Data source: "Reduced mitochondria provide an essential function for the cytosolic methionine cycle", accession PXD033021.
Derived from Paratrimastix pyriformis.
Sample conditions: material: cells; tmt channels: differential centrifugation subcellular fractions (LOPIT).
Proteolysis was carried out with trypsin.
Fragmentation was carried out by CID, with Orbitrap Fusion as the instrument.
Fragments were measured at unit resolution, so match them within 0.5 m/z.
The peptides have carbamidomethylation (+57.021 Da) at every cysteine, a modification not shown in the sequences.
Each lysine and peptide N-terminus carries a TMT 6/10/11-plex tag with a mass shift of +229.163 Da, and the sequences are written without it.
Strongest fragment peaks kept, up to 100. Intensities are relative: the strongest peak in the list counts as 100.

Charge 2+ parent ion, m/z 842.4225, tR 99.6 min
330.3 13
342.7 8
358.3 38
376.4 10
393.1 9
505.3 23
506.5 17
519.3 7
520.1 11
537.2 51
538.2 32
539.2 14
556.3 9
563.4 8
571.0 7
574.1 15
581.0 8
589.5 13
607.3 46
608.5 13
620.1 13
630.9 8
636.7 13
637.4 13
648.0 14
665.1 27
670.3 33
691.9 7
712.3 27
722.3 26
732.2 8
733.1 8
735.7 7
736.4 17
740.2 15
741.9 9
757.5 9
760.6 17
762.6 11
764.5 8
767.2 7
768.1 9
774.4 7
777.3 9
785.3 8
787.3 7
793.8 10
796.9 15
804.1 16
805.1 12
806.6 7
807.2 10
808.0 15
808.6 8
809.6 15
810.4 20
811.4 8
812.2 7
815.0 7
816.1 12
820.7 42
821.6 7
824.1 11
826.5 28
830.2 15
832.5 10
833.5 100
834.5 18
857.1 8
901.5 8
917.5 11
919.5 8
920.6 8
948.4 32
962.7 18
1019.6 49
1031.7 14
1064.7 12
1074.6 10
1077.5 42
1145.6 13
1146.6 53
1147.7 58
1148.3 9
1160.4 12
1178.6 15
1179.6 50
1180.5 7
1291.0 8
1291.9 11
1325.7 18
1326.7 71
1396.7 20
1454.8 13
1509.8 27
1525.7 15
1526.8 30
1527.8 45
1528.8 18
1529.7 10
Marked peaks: 607.3 y5, 736.4 y6, 962.7 y8, 1019.6 y9, 1179.6 y10, 1326.7 y11, 358.3 b1, 505.3 b2, 722.3 b4, 948.4 b6, 1077.5 b7, 1178.6 b8, 1325.7 b9, 1396.7 b10, 1509.8 b11, 330.3 a1, 637.4 a3, 833.5 p-H2O²⁺, 1180.5 y10+i
Peptide: QFCGPEETFALR
Est. probability: 99%
Mass error: +0.9 ppm
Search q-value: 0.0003
Precursor neutral mass: 1682.830 Da
Order taken from the database: P5-E6